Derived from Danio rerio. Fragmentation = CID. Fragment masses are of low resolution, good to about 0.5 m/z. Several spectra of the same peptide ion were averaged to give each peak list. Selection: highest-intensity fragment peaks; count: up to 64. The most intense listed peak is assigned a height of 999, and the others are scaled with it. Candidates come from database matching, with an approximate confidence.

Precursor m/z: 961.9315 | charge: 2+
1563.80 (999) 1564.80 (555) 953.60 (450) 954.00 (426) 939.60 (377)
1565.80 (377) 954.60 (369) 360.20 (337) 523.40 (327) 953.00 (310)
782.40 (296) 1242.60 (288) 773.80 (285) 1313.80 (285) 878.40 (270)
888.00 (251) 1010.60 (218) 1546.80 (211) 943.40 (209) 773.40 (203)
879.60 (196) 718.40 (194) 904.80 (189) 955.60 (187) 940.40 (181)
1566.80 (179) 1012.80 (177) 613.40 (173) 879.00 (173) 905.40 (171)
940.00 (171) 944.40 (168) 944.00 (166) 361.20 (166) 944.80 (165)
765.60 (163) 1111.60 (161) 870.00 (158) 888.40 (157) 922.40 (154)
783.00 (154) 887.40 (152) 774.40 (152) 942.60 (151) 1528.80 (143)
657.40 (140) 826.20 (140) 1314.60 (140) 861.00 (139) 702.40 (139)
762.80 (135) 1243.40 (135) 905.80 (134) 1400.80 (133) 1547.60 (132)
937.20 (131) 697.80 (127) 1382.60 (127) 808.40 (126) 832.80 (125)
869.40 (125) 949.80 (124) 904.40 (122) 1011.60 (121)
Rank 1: DKNNHC(cam)GIATMASYPLM, probability 99%
Modified residues: carbamidomethylation on C6
Cleavages seen: 9 of 16
Order not fixed by the main ion series: K2-N3, N4-I8, P15-M17
What each peak is: b14 (1563.80), b14 iso1 (1564.80), b8 (939.60), y14 (1565.80), y3 (360.20), y4 (523.40), precursor-H2O++ (953.00), b11 (1242.60), b12 (1313.80), b9 (1010.60), b14-NH3 (1546.80), y16++ (904.80), y14 iso1 (1566.80), b10 (1111.60), b11 iso1 (1243.40), b13 (1400.80), b7-H2O (808.40), b9 iso1 (1011.60)